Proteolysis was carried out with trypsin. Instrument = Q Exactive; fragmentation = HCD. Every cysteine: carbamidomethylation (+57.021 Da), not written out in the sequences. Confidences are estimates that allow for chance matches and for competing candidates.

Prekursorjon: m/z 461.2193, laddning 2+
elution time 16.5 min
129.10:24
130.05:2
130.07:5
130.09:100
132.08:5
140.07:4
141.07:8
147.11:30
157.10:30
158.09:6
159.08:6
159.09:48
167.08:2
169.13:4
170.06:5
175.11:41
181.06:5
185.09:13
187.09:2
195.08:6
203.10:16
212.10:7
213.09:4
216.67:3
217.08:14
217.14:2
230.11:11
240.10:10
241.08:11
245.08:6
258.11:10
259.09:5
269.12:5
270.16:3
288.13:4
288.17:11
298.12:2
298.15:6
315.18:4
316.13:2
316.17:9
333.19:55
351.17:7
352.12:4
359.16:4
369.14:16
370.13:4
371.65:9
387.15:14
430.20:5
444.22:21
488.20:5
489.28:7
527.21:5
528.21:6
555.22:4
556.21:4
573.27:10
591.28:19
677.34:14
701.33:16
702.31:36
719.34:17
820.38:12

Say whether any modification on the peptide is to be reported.
No.

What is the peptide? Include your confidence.
TTQEEWK
Confidence: 0.99

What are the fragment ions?
y_1-H2O: 129.10
y_1-NH3: 130.09
y_1: 147.11
Imm-W: 159.09
a_2: 175.11
b_2-H2O: 185.09
b_2: 203.10
internal-TQ-H2O: 212.10
internal-TQ: 230.11
internal-QE-H2O: 240.10
internal-EE-H2O: 241.08
internal-QE: 258.11
internal-EE: 259.09
internal-EW-CO: 288.13
internal-EW-H2O: 298.12
y_2-H2O: 315.18
internal-EW: 316.13
y_2-NH3: 316.17
y_2: 333.19
y_5-H2O++: 351.17
internal-TQE: 359.16
internal-QEE-H2O: 369.14
internal-QEE: 387.15
y_3-H2O: 444.22
internal-TQEE: 488.20
y_4-H2O: 573.27
y_4: 591.28
y_5-H2O: 701.33
y_5-NH3: 702.31
y_5: 719.34
y_6: 820.38

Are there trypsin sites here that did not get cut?
None.

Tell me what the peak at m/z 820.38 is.
At m/z 820.38 the ion is y_6, which denotes the last 6 residues (TQEEWK), charge 1+.

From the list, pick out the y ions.
y1, y2, y4, y5 and y6.

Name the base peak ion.
m/z 130.09 = y_1-NH3; the last residue (K), charge 1+ after loss of ammonia.